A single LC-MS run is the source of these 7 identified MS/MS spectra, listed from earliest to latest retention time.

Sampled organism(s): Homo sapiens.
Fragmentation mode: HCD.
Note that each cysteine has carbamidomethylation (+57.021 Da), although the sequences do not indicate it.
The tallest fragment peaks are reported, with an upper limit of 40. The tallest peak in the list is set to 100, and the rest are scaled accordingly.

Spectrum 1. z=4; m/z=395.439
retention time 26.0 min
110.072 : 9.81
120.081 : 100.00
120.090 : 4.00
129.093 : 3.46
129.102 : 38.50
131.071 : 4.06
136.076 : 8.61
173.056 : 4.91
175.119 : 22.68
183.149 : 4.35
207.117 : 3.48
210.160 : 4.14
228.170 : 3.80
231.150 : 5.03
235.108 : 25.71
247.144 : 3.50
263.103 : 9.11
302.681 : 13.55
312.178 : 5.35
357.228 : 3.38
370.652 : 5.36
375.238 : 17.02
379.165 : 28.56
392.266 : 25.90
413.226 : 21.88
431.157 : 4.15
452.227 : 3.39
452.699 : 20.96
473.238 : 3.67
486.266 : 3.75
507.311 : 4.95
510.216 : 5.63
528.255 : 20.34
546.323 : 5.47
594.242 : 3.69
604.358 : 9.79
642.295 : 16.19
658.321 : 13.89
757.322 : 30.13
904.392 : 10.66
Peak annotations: 175.119 is y1; 312.178 is y2; 413.226 is y3; 207.117 is y3++; 528.255 is y4; 642.295 is y5; 757.322 is y6; 379.165 is y6++; 904.392 is y7; 452.699 is y7++; 510.216 is y8++; 228.170 is b2; 375.238 is b3; 370.652 is y6-NH3++; 594.242 is y10-NH3++; 210.160 is b2-H2O; 357.228 is b3-H2O; 486.266 is b4-NH3; 658.321 is b6-NH3; 173.056 is int(GN(deam)); 235.108 is int(N(deam)F-CO); 247.144 is int(VF); 263.103 is int(N(deam)F); 110.072 is Imm-H; 120.081 is Imm-F
Rank 1: KVFQGN(deam)FDNDTHR [0.90]; or KVFQ(deam)GNFDNDTHR [0.10]
Localization is not certain.

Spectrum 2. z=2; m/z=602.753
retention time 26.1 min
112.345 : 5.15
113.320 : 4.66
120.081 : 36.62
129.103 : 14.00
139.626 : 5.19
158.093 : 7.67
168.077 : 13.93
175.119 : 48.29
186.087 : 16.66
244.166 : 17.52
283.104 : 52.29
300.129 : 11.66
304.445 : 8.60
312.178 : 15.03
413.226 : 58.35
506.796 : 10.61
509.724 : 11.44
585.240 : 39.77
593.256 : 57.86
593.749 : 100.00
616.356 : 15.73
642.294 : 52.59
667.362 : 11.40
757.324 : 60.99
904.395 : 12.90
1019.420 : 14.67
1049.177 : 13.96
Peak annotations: 175.119 is y1; 312.178 is y2; 413.226 is y3; 642.294 is y5; 757.324 is y6; 904.395 is y7; 1019.420 is y8; 186.087 is b2; 168.077 is b2-H2O; 283.104 is b3-H2O; 158.093 is a2; 593.749 is precursor-H2O++; 120.081 is Imm-F
Rank 1: QGN(deam)FDNDTHR [0.98]

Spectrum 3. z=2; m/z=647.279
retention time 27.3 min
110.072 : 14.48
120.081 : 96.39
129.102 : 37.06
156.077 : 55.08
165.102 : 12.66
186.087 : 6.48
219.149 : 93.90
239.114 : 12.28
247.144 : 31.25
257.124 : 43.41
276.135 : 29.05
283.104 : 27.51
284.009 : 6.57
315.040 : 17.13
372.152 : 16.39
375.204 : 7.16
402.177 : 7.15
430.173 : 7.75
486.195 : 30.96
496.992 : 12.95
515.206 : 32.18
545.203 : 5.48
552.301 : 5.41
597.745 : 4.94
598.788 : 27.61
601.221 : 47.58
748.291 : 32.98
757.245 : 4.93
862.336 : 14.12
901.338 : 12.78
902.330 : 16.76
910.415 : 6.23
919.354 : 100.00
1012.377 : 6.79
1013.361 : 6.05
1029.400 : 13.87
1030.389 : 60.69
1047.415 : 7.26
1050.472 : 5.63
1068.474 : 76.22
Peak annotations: 156.077 is y1; 257.124 is y2; 372.152 is y3; 486.195 is y4; 601.221 is y5; 748.291 is y6; 862.336 is y7; 919.354 is y8; 1047.415 is y9; 597.745 is y10++; 247.144 is b2; 375.204 is b3; 239.114 is y2-H2O; 901.338 is y8-H2O; 902.330 is y8-NH3; 1029.400 is y9-H2O; 1030.389 is y9-NH3; 515.206 is y9-H2O++; 219.149 is a2; 186.087 is int(QG); 276.135 is int(FQ); 110.072 is Imm-H; 120.081 is Imm-F
Rank 1: VFQGNFDNDTH [0.99]

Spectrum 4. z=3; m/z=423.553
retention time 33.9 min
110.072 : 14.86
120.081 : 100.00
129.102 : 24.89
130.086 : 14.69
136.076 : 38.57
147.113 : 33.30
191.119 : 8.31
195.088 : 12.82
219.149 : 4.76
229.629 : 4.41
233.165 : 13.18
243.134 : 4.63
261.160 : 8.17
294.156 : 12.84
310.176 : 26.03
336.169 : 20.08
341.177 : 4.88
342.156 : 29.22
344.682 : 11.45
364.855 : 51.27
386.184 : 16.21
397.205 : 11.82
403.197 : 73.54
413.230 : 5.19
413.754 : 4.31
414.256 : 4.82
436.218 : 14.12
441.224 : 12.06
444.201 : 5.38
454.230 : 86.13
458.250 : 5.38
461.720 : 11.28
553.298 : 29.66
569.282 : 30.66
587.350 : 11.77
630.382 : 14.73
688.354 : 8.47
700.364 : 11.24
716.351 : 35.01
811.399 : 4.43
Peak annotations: 147.113 is y1; 310.176 is y2; 397.205 is y3; 454.230 is y4; 553.298 is y5; 700.364 is y6; 342.156 is b3; 441.224 is b4; 569.282 is b5; 716.351 is b6; 129.102 is y1-H2O; 130.086 is y1-NH3; 436.218 is y4-H2O; 811.399 is y7-NH3; 413.230 is a4; 688.354 is a6; 195.088 is int(GH); 294.156 is int(GHV); 110.072 is Imm-H; 120.081 is Imm-F; 136.076 is Imm-Y
Rank 1: FGHVQFVGSYK [0.99]

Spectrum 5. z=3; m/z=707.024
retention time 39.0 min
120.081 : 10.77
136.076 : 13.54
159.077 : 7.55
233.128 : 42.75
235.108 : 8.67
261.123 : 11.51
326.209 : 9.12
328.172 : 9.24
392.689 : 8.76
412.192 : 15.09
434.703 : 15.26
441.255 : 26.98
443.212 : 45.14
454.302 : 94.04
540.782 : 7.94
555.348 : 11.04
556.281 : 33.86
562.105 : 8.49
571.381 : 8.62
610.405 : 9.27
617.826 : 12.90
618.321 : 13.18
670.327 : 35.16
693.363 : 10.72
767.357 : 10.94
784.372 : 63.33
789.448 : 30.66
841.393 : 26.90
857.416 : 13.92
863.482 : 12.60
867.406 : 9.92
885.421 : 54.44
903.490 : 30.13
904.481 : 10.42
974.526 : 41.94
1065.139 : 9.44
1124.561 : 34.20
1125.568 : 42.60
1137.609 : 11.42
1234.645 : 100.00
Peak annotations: 454.302 is y4; 555.348 is y5; 789.448 is y7; 903.490 is y8; 974.526 is y9; 1234.645 is y11; 617.826 is y11++; 328.172 is b3; 441.255 is b4; 556.281 is b5; 670.327 is b6; 784.372 is b7; 392.689 is b7++; 885.421 is b8; 443.212 is b8++; 867.406 is b8-H2O; 434.703 is b8-NH3++; 857.416 is a8; 233.128 is int(PY-CO); 235.108 is int(YA); 261.123 is int(PY); 120.081 is Imm-F; 136.076 is Imm-Y
Rank 1: RGNIDNNTPYANSFTPPIK [0.99]

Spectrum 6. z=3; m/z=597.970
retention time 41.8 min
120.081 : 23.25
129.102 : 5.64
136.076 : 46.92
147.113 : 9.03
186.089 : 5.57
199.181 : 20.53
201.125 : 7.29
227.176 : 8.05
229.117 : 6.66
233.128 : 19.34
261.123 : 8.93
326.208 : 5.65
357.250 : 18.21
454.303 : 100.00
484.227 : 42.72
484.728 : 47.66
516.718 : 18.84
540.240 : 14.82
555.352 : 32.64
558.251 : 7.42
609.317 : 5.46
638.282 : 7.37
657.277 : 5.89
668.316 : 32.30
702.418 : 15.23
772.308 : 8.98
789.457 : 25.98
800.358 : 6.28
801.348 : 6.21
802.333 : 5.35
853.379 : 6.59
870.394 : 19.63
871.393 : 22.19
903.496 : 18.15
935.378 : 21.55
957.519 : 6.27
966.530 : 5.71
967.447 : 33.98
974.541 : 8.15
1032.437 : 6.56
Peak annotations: 147.113 is y1; 357.250 is y3; 454.303 is y4; 555.352 is y5; 702.418 is y6; 789.457 is y7; 903.496 is y8; 974.541 is y9; 229.117 is b2; 558.251 is b5; 129.102 is y1-H2O; 957.519 is y9-NH3; 609.317 is y11-NH3++; 540.240 is b5-H2O; 638.282 is b6-NH3; 800.358 is b7-H2O; 801.348 is b7-NH3; 871.393 is b8-H2O; 201.125 is a2; 186.089 is int(AN); 233.128 is int(PY-CO); 261.123 is int(PY); 120.081 is Imm-F; 136.076 is Imm-Y
Rank 1: IDNNTPYANSFTPPIK [0.99]

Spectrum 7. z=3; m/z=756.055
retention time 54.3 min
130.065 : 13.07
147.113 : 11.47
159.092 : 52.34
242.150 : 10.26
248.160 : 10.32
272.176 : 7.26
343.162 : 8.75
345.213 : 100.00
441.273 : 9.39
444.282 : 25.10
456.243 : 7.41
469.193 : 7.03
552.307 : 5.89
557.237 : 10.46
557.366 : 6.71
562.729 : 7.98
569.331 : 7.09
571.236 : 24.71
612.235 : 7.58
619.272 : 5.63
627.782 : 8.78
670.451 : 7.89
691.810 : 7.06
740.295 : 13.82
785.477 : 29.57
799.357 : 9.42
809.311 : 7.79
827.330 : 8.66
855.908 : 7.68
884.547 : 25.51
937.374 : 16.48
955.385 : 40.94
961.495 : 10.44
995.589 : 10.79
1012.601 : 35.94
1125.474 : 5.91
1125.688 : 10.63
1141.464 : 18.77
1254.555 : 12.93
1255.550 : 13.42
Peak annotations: 147.113 is y1; 248.160 is y2; 345.213 is y3; 444.282 is y4; 557.366 is y5; 670.451 is y6; 785.477 is y7; 884.547 is y8; 1012.601 is y9; 1125.688 is y10; 612.235 is b6; 740.295 is b7; 827.330 is b8; 955.385 is b9; 1141.464 is b10; 571.236 is b10++; 1254.555 is b11; 627.782 is b11++; 691.810 is b12++; 809.311 is b8-H2O; 937.374 is b9-H2O; 469.193 is b9-H2O++; 242.150 is int(LQ); 343.162 is int(QVD); 441.273 is int(VDLL); 456.243 is int(LQVD); 159.092 is Imm-W; 1255.550 is b11 isotope
Rank 1: TSGHNDQSQWLQVDLLVPTK [0.99]